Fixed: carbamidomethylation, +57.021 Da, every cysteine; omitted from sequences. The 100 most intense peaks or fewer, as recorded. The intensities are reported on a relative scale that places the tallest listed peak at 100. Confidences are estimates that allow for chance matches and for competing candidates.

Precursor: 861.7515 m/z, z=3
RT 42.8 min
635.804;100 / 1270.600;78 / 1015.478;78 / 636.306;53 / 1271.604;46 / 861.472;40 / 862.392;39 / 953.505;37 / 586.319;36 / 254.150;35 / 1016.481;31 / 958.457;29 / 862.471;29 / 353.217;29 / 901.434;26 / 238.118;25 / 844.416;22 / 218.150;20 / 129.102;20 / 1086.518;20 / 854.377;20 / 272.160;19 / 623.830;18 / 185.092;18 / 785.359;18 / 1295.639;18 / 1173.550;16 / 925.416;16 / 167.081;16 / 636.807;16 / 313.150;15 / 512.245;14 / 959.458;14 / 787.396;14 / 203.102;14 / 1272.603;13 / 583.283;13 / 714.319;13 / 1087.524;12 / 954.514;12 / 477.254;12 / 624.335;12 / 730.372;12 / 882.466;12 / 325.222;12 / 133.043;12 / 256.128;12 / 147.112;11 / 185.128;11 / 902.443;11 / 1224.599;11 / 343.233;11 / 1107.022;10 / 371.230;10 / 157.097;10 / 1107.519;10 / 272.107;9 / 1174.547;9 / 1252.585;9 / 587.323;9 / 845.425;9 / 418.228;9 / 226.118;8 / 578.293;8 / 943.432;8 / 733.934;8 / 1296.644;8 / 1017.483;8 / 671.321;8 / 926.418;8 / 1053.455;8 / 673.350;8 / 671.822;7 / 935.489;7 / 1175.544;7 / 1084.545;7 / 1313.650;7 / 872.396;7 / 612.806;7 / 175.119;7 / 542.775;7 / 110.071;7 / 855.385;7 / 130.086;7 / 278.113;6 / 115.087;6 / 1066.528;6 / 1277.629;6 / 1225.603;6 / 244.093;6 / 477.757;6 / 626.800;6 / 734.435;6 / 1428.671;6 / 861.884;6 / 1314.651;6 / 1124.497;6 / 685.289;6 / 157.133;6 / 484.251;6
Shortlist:
1. LASVPSGGGGVAMASAPSAGGGGGGSPAAEAK (prob. 99%)
Elemental formula: C106H175N33O40S; Theoretical neutral mass: 2582.2395 Da; Mass error: -2.6 ppm; Bonds covered: 22 of 31; Stretches of unproven order: L1-A2, P5-V11, P27-A28, A29-E30
Assigned peaks:
635.804,y16^2
1270.600,y16
1015.478,y13
636.306,y16^2 isotope
1271.604,y16 isotope
953.505,b12
586.319,y6
254.150,b3-H2O
1016.481,y13 isotope
958.457,y12
353.217,b4-H2O
901.434,y11
238.118,internal-SAP-H2O
844.416,y10
218.150,y2
129.102,y1-H2O
1086.518,y14
272.160,b3
185.092,internal-PS
1295.639,b16-H2O
1173.550,y15
167.081,internal-PS-H2O
636.807,y16^2 2nd isotope
313.150,internal-PSAG
959.458,y12 isotope
787.396,y9
1272.603,y16 2nd isotope
1087.524,y14 isotope
954.514,b12 isotope
730.372,y8
882.466,b11
256.128,internal-SAP
147.112,y1
185.128,b2
902.443,y11 isotope
1224.599,b15-H2O
343.233,a4
1107.022,y28^2
371.230,b4
157.097,internal-GV
1107.519,y28^2 isotope
1174.547,y15 isotope
1252.585,y16-H2O
587.323,y6 isotope
845.425,y10 isotope
418.228,y4
1296.644,b16-H2O isotope
1017.483,y13 2nd isotope
671.321,y17^2
673.350,y7
671.822,y17^2 isotope
935.489,b12-H2O
1175.544,y15 2nd isotope
1084.545,b13
1313.650,b16
130.086,y1-NH3
1066.528,b13-H2O
1225.603,b15-H2O isotope
626.800,y16-H2O^2
1428.671,y18
1314.651,b16 isotope
157.133,a2

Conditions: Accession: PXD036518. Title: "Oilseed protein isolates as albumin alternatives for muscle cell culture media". The study tests bulk oilseed protein isolates from rapeseed, cottonseed and soybean as cheap replacements for recombinant albumin in serum-free media for bovine muscle stem cells. The isolates were characterized by shotgun proteomics to relate their protein composition to their function in culture. Sample conditions: organism: Brassica napus; material: rapeseed protein isolate; extract: alkaline extraction, acid precipitation, soluble at pH 7.2, ultrafiltration 3 kDa. The peptides come from proteins digested with trypsin. The measurements used Orbitrap Exploris 480 as the mass spectrometer and HCD for fragmentation.